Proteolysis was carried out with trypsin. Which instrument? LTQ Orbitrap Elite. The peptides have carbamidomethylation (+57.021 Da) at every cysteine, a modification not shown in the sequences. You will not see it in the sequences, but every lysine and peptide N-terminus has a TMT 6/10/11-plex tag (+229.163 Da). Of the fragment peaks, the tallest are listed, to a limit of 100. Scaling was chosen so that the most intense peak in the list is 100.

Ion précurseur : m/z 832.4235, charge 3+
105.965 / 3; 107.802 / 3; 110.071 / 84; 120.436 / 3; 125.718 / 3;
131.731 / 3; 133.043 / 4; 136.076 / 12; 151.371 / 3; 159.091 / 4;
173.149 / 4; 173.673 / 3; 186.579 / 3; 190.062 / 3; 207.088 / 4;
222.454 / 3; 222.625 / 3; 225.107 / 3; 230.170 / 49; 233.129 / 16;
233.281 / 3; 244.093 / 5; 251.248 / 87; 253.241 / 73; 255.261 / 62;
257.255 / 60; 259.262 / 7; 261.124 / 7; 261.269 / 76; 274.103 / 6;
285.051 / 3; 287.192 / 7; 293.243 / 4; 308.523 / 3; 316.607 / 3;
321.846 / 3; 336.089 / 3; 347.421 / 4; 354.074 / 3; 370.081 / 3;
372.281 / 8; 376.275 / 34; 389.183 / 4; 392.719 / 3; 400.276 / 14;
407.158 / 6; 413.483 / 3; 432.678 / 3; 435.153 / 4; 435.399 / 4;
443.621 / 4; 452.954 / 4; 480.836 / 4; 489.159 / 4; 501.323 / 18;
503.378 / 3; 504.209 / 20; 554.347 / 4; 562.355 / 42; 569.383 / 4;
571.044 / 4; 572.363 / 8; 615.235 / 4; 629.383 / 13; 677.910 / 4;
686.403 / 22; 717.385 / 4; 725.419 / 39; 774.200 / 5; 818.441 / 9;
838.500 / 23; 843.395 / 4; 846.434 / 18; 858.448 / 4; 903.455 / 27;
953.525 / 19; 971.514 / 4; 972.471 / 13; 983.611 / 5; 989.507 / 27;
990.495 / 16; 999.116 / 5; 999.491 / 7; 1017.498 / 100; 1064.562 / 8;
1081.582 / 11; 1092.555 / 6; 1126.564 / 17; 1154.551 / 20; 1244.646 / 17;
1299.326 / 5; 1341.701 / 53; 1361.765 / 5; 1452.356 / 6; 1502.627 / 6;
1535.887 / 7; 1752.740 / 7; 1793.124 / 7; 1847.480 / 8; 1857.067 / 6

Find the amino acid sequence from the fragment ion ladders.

The precursor ion at m/z 832.4235 carries charge 3+, so its neutral mass is 2494.249 Da.

y series, C-terminal residue first, counted from water plus a proton (19.018):
y1 376.275: +357.257 = K(+229.16)
y2 562.355: +186.080 = W
y3 725.419: +163.064 = Y
y4 838.500: +113.081 = L/I
y5 953.525: +115.025 = D
y6 1081.582: +128.057 = Q
y7 1244.646: +163.064 = Y
y8 1341.701: +97.055 = P
Step from the last y ion to MH+: 1153.55 = residues not identified by this step

Stepping through the b ions from the N-terminus, beginning from a proton (1.007):
b1 287.192: +286.185 = G with the terminal +229.16
b2 400.276: +113.084 = L/I
b3 501.323: +101.047 = T
b4 572.363: +71.040 = A
b5 629.383: +57.020 = G
b6 686.403: +57.020 = G
b7 846.434: +160.031 = C(+57.02)
b8 903.455: +57.021 = G
b9 1017.498: +114.043 = N
b10 1154.551: +137.053 = H

The matched peptide is GLTAGGCGNHPYQDLYWK, calculated mass 2494.247 Da. The mass differences alone cannot distinguish L from I.

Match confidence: 0.99
Interpreted peaks: 110.071 immonium H, 133.043 immonium C(cam), 136.076 immonium Y, 159.091 immonium W, 230.170 whole tag, 233.129 internal-PY-CO, 244.093 internal-QD, 261.124 internal-PY, 287.192 b1, 372.281 a2, 376.275 y1, 389.183 internal-PYQ, 400.276 b2, 407.158 internal-YQD, 501.323 b3, 504.209 internal-PYQD, 554.347 b4-H2O, 562.355 y2, 572.363 b4, 629.383 b5, 686.403 b6, 725.419 y3, 818.441 a7, 838.500 y4, 846.434 b7, 903.455 b8, 953.525 y5, 989.507 a9, 999.491 b9-H2O, 1017.498 b9, 1064.562 y6-NH3, 1081.582 y6, 1126.564 a10, 1154.551 b10, 1244.646 y7, 1341.701 y8